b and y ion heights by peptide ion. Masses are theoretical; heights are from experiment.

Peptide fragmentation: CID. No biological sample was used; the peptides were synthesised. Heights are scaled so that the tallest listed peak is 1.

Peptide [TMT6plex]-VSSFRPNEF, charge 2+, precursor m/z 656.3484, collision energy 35
[573.809,1.000] b8(2+)
[983.458,0.600] y8
[403.740,0.250] b5(2+)
[506.225,0.250] y4
[509.288,0.250] b7(2+)
[329.239,0.210] b1
[806.472,0.210] b5
[503.303,0.120] b3
[896.426,0.110] y7
[416.271,0.100] b2
[809.394,0.070] y6
[650.371,0.060] b4
[452.266,0.050] b6(2+)
[492.233,0.030] y8(2+)
[295.129,0.010] y2
[409.172,0.010] y3
[662.326,0.010] y5

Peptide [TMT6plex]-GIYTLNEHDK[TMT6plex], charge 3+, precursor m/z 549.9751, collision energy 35
[491.303,1.000] y2
[376.276,0.690] y1
[628.362,0.650] y3
[664.387,0.400] b4
[1020.556,0.380] b7
[777.471,0.320] b5
[492.769,0.290] y6(2+)
[891.514,0.240] b6
[636.825,0.190] b9(2+)
[579.311,0.180] b8(2+)
[563.339,0.160] b3
[757.404,0.110] y4
[400.276,0.090] b2
[871.447,0.090] y5
[379.206,0.060] y4(2+)
[681.367,0.030] y9(2+)
[624.825,0.020] y8(2+)
[314.684,0.010] y3(2+)
[984.531,0.010] y6

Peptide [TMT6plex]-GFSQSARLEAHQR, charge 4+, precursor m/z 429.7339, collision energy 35
[534.289,1.000] y9(2+)
[603.327,0.720] b9(2+)
[256.140,0.390] y4(2+)
[490.773,0.210] y8(2+)
[303.178,0.190] y2
[521.292,0.190] b3
[434.260,0.160] b2
[598.318,0.140] y10(2+)
[638.846,0.140] b10(2+)
[220.622,0.120] y3(2+)
[511.274,0.090] y4
[538.806,0.080] b8(2+)
[440.236,0.070] y3
[287.192,0.060] b1
[356.528,0.060] y9(3+)
[471.919,0.050] b11(3+)
[514.606,0.050] b12(3+)
[482.264,0.040] b7(2+)
[175.119,0.030] y1
[303.839,0.030] y7(3+)
[399.215,0.030] y10(3+)
[455.254,0.030] y7(2+)
[649.351,0.030] b4
[377.204,0.020] y6(2+)
[477.248,0.020] y12(3+)
[640.316,0.020] y5
[641.834,0.020] y11(2+)
[707.375,0.020] b11(2+)
[327.518,0.010] y8(3+)
[715.368,0.010] y12(2+)

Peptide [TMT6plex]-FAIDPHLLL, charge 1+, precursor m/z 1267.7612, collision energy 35
[676.387,1.000] b4
[1136.667,0.370] b8
[1023.582,0.260] b7
[910.498,0.120] b6
[561.360,0.060] b3
[592.382,0.050] y5
[448.276,0.040] b2
[377.239,0.020] b1
[891.530,0.020] y8
[773.440,0.010] b5

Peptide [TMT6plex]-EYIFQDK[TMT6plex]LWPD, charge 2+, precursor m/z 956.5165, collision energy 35
[841.471,1.000] b9(2+)
[748.432,0.350] b8(2+)
[1025.514,0.200] b6
[691.890,0.120] b7(2+)
[887.519,0.120] y5
[522.276,0.050] b2
[635.360,0.050] b3
[782.429,0.040] b4
[1277.673,0.040] y8
[889.998,0.030] b10(2+)
[910.487,0.030] b5
[359.213,0.020] b1
[1002.546,0.020] y6
[1495.856,0.020] b8
[1553.820,0.020] y10
[777.414,0.010] y10(2+)
[1130.604,0.010] y7
[1390.757,0.010] y9
[1681.935,0.010] b9

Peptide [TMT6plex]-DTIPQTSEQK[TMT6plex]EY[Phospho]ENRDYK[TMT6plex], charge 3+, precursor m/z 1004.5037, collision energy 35
[972.520,1.000] b7
[1178.565,0.060] y14(2+)
[1227.091,0.050] y15(2+)
[1237.086,0.040] b16(2+)
[539.339,0.030] y2
[559.329,0.030] b3
[1179.573,0.020] b15(2+)
[345.197,0.010] b1
[446.245,0.010] b2
[858.464,0.010] b11(2+)
[955.974,0.010] y10(2+)
[1334.157,0.010] y17(2+)